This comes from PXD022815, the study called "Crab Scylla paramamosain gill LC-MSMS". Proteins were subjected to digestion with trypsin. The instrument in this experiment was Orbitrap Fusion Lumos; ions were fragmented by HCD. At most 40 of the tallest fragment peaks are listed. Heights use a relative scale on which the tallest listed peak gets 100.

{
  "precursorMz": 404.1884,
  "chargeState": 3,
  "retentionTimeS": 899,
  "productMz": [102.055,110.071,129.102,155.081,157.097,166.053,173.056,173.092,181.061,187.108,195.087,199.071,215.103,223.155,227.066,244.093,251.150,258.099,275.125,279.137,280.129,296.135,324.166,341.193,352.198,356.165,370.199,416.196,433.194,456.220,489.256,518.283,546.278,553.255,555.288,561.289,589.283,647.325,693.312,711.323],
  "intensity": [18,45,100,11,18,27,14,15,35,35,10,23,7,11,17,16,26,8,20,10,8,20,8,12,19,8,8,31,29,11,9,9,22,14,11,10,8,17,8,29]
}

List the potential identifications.
#1 EDVGVGTHHLM[Oxidation] [99%]

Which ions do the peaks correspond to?
102.055	a1
110.071	immonium H
166.053	y1
227.066	b2-18
279.137	y2
296.135	GTH internal
324.166	y6-64(2+)
352.198	y3-64
356.165	y6(2+)
416.196	y3
433.194	GTHH internal
489.256	y4-64
553.255	y4
647.325	y6-64
693.312	y6-18
711.323	y6

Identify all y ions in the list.
y1, y2, y3, y4 and y6.